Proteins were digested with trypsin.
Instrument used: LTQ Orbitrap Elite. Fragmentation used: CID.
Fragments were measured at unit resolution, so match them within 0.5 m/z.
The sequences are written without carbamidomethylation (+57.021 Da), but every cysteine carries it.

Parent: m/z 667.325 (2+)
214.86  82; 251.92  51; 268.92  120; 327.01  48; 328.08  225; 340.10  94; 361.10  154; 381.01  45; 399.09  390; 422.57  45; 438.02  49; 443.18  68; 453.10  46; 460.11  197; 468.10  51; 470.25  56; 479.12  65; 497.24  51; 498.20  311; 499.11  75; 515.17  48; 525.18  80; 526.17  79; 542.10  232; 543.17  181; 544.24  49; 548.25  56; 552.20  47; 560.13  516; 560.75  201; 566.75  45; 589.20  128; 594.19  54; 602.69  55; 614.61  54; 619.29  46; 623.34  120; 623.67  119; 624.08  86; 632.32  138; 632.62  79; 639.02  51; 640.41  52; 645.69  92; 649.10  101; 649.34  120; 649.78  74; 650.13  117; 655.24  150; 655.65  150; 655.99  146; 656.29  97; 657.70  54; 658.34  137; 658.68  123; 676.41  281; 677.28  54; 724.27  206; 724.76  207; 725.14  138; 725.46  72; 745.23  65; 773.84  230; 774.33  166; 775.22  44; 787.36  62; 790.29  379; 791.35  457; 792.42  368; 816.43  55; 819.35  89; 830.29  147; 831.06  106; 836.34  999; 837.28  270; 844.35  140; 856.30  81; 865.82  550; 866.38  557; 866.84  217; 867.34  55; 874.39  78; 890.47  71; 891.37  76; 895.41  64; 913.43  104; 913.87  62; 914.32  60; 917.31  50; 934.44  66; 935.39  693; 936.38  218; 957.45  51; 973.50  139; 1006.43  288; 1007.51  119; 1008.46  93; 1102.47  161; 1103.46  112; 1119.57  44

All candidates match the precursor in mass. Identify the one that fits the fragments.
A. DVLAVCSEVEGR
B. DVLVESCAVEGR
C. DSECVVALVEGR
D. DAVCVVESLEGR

A, sequence DVLAVCSEVEGR. The counts of b and y ions that match are 19 for A, 10 for B, 6 for C and 5 for D.

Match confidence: secure, 99%
Assigned peaks:
| m/z | ion |
|---|---|
| 361.10 | y3 |
| 460.11 | y4 |
| 589.20 | y5 |
| 676.41 | y6 |
| 836.34 | y7 |
| 935.39 | y8 |
| 1006.43 | y9 |
| 1119.57 | y10 |
| 560.13 | y10^2 |
| 328.08 | b3 |
| 399.09 | b4 |
| 498.20 | b5 |
| 745.23 | b7 |
| 874.39 | b8 |
| 973.50 | b9 |
| 1102.47 | b10 |
| 443.18 | y4-NH3 |
| 917.31 | y8-H2O |
| 640.41 | b6-H2O |
| 856.30 | b8-H2O |
| 470.25 | a5 |
| 499.11 | b5 13C |
| 677.28 | y6 13C |
| 837.28 | y7 13C |
| 936.38 | y8 13C |
| 1007.51 | y9 13C |
| 1103.46 | b10 13C |